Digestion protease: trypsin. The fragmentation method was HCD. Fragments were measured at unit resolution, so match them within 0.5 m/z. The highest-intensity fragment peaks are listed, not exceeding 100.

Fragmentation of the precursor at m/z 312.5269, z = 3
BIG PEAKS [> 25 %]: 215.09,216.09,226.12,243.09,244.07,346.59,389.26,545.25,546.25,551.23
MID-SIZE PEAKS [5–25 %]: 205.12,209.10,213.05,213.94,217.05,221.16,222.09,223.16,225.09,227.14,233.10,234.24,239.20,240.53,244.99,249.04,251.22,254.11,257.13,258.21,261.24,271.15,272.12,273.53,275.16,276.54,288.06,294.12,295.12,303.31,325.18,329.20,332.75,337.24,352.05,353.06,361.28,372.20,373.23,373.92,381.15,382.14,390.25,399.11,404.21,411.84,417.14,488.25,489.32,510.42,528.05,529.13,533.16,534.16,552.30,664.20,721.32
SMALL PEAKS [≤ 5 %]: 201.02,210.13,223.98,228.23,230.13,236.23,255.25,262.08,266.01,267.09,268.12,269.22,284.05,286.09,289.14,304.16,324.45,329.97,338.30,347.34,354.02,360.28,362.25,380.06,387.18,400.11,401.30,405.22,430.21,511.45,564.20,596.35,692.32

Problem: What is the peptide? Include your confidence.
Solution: ITGLFTKR 99%

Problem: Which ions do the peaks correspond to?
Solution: 215.09 -> b2 | 244.07 -> a3 | 303.31 -> y2 | 332.75 -> y5 2+ | 361.28 -> y6 2+ | 404.21 -> y3 | 405.22 -> y3 iso1 | 551.23 -> y4 | 552.30 -> y4 iso1 | 664.20 -> y5 | 721.32 -> y6

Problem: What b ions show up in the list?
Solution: b2.

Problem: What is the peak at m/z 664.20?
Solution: You are looking at y5 at m/z 664.20, which corresponds to the last 5 residues (LFTKR), charge 1+.

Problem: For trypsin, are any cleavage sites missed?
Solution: Count: 1. Location: after K7.

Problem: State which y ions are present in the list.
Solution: y2, y3, y4, y5 and y6.